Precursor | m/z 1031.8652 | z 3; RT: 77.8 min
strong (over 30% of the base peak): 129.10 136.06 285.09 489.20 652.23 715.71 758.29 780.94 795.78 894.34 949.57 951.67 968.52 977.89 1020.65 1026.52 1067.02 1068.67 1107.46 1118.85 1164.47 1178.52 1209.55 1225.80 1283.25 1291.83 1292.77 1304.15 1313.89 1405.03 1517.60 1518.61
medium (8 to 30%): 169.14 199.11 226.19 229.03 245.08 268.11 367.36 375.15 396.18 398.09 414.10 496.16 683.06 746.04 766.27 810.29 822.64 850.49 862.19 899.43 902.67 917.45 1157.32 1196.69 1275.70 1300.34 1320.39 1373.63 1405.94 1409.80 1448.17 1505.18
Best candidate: QGVEVIIDKENHLTPEIAGGVELYNGNGK - 90%
Molecular formula: C135H217N37O46
Precursor mass error: -1.3 ppm
Explained intensity: 32%
Source protein: V-type proton ATPase subunit E 1 (atp6v1e1.S, A0A1L8GQM2)
Neutral mass: 3092.574 Da
Fragment annotation: 129.10 = y1-H2O | 136.06 = imm Y | 245.08 = y5^2 | 268.11 = b3-NH3 | 285.09 = b3 | 375.15 = y4 | 396.18 = b4-H2O | 414.10 = b4 | 489.20 = y5 | 496.16 = b5-NH3 | 652.23 = y6 | 810.29 = y16^2 | 894.34 = y8 | 949.57 = b17-H2O^2 | 1107.46 = y11 | 1178.52 = y12 | 1405.03 = y26^2 | 1517.60 = y15 | 1518.61 = y15 13C

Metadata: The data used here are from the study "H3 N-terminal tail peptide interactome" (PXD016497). Species: Xenopus laevis. Conditions of this sample: material: egg extract; extract: biotinylated H3.3 N-terminal tail peptide pull-down, streptavidin beads. The peptides result from digestion with trypsin. The instrument in this experiment was Orbitrap Fusion; ions were fragmented by HCD. Fragment m/z values are accurate only to about 0.5.